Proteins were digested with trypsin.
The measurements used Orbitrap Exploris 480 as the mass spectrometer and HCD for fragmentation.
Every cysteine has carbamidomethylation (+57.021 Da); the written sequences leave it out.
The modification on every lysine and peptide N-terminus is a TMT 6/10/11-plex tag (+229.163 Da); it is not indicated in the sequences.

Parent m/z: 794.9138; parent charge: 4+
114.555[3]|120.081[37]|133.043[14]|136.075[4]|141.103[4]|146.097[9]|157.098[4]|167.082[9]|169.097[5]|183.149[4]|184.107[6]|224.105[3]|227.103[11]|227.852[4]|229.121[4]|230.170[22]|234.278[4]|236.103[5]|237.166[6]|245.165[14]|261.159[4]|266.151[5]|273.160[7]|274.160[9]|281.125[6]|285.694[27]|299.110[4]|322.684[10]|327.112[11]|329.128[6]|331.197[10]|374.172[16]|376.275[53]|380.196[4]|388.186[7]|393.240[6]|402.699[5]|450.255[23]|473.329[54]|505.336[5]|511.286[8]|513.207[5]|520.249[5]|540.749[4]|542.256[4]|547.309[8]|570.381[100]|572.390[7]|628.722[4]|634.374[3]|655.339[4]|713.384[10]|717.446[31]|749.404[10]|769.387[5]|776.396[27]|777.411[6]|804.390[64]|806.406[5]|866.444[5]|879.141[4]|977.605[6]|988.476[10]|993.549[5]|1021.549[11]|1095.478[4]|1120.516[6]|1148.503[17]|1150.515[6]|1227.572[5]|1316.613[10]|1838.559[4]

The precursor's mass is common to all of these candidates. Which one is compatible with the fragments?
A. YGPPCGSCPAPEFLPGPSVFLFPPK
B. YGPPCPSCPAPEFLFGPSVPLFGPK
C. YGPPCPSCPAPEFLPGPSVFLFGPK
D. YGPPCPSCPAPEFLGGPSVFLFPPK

Candidate D: YGPPCPSCPAPEFLGGPSVFLFPPK. Matches (b and y ions) = 11 for A, 10 for B, 10 for C and 14 for D.

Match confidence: 0.99
What each peak is: 120.081: imm. F, 133.043: imm. C(cam), 136.075: imm. Y, 141.103: internal PA-CO, 169.097: internal PA, 227.103: internal PE, 230.170: intact tag, 237.166: y2++, 261.159: internal FL, 266.151: internal PAP, 285.694: y3++, 329.128: internal CPA, 374.172: internal PEF, 376.275: y1, 393.240: b1, 450.255: b2, 473.329: y2, 547.309: b3, 570.381: y3, 717.446: y4, 776.396: a5, 804.390: b5, 977.605: y6, 988.476: b7, 1120.516: a8, 1148.503: b8, 1316.613: b10